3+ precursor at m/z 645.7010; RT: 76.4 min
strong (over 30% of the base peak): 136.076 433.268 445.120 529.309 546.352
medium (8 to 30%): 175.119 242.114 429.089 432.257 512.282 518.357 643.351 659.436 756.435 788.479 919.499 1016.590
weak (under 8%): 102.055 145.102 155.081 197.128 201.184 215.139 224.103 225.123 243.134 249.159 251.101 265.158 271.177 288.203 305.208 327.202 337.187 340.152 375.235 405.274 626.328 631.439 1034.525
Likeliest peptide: [iTRAQ8plex]-QLIELDYLNPGSIR
How sure: very high, 99%
Share of listed intensity explained: 84% | Cleavages seen: 13 of 13 | Protein match: Probable ATP-dependent RNA helicase DDX20 (Ddx20, F1MAM8) | Location: 193-206 | Residues whose order the peaks leave open: none
Fragment matches:
* 433.268 = b1
* 136.076 = Imm-Y
* 546.352 = b2
* 529.309 = y5
* 643.351 = y6
* 175.119 = y1
* 659.436 = b3
* 788.479 = b4
* 1016.590 = b6
* 512.282 = y5-NH3
* 518.357 = a2
* 756.435 = y7
* 432.257 = y4
* 919.499 = y8
* 242.114 = int(PGS)
* 626.328 = y6-NH3
* 265.158 = y5 2+
* 225.123 = int(IE-H2O)
* 405.274 = a1
* 102.055 = Imm-E
* 305.208 = cleaved tag
* 155.081 = int(PG)
* 631.439 = a3
* 243.134 = int(IE)
* 288.203 = y2
* 271.177 = y2-NH3
* 375.235 = y3
* 215.139 = int(IE-CO)
* 224.103 = int(PGS-H2O)
* 1034.525 = y9

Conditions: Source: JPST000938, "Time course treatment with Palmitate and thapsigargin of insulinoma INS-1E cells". The material is from Rattus rattus. Recorded for this sample: material: INS-1E insulinoma cells; strain: INS-1E. Digest: trypsin. Acquisition details: instrument LTQ Orbitrap Velos, fragmentation HCD.